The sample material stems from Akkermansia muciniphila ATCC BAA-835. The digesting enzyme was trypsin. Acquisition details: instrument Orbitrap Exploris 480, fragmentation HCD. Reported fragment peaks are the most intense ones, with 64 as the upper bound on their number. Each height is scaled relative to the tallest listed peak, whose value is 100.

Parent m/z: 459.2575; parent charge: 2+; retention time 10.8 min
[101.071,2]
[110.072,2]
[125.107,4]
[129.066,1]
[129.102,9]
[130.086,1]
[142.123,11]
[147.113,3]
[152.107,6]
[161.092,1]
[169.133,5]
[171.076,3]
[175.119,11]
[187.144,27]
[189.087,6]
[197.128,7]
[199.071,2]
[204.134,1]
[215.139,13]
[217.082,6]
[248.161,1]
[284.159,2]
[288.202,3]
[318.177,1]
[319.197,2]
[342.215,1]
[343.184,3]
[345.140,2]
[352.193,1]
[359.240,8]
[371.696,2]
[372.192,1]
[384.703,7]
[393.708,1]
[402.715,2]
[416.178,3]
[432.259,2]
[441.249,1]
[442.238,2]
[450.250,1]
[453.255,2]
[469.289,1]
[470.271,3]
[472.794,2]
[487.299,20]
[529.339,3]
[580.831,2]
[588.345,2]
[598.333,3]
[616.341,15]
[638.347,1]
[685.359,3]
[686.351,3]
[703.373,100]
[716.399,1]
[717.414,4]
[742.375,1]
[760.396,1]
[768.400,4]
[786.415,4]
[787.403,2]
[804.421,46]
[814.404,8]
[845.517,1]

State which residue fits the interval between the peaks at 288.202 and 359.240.
The gap is 71.038, which matches alanine (A), residue mass 71.037.

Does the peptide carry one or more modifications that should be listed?
No modifications to list.

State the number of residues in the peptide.
It contains 8 residues.

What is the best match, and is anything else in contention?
{"LTSEQAIR": "confident"}

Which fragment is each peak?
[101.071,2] imm. Q
[110.072,2] n/a
[125.107,4] n/a
[129.066,1] n/a
[129.102,9] n/a
[130.086,1] n/a
[142.123,11] n/a
[147.113,3] n/a
[152.107,6] n/a
[161.092,1] TS-CO internal
[169.133,5] n/a
[171.076,3] TS-H2O internal
[175.119,11] y1
[187.144,27] a2
[189.087,6] TS internal
[197.128,7] b2-H2O
[199.071,2] SE-H2O internal
[204.134,1] n/a
[215.139,13] b2
[217.082,6] SE internal
[248.161,1] n/a
[284.159,2] b3-H2O
[288.202,3] y2
[318.177,1] n/a
[319.197,2] n/a
[342.215,1] y3-NH3
[343.184,3] y6-H2O^2+
[345.140,2] SEQ internal
[352.193,1] y6^2+
[359.240,8] y3
[371.696,2] n/a
[372.192,1] n/a
[384.703,7] n/a
[393.708,1] y7-H2O^2+
[402.715,2] y7^2+
[416.178,3] SEQA internal
[432.259,2] n/a
[441.249,1] n/a
[442.238,2] n/a
[450.250,1] parent-H2O^2+
[453.255,2] n/a
[469.289,1] y4-H2O
[470.271,3] y4-NH3
[472.794,2] n/a
[487.299,20] y4
[529.339,3] n/a
[580.831,2] n/a
[588.345,2] n/a
[598.333,3] y5-H2O
[616.341,15] y5
[638.347,1] n/a
[685.359,3] y6-H2O
[686.351,3] y6-NH3
[703.373,100] y6
[716.399,1] n/a
[717.414,4] n/a
[742.375,1] n/a
[760.396,1] n/a
[768.400,4] n/a
[786.415,4] y7-H2O
[787.403,2] n/a
[804.421,46] y7
[814.404,8] n/a
[845.517,1] n/a

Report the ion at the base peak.
m/z 703.373 represents y6, namely the last 6 residues (SEQAIR), charge 1+.

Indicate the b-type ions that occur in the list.
b2.